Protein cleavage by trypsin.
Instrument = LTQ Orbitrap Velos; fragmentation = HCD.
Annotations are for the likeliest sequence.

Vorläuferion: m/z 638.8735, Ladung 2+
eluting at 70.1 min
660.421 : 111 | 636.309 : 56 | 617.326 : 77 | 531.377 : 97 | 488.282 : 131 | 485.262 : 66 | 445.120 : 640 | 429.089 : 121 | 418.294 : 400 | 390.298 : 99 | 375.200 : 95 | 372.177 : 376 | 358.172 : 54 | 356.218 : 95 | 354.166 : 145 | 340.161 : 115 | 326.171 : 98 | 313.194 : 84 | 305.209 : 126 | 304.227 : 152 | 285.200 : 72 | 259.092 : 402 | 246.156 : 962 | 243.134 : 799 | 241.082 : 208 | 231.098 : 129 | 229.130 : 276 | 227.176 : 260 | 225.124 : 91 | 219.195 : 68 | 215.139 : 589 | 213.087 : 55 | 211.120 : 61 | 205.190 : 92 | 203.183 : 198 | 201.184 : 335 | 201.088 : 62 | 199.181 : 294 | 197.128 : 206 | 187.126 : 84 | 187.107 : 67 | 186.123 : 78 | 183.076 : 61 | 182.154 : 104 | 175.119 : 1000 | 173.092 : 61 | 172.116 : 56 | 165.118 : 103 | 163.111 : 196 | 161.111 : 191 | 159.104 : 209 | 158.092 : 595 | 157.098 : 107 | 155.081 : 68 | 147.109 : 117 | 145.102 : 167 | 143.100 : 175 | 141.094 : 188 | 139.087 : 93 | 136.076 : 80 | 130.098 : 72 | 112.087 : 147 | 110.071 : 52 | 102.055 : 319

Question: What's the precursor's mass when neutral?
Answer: By the relation M = (m/z − 1.00728) × 2, M is 1275.732 Da.

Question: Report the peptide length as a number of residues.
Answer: 8 residues in total.

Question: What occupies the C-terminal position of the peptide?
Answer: R = arginine.

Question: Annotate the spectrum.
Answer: 175.119 is y1, 246.156 is y2, 375.200 is y3, 488.282 is y4, 617.326 is y5, 418.294 is b1, 531.377 is b2, 660.421 is b3, 158.092 is y1-NH3, 229.130 is y2-NH3, 358.172 is y3-NH3, 390.298 is a1, 354.166 is int LEE-H2O, 372.177 is int LEE, 485.262 is int LEEI, 102.055 is imm. E, 112.087 is imm. R-NH3, 305.209 is intact tag

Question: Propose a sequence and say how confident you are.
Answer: [+304.2054]-ILEEIEAR, very high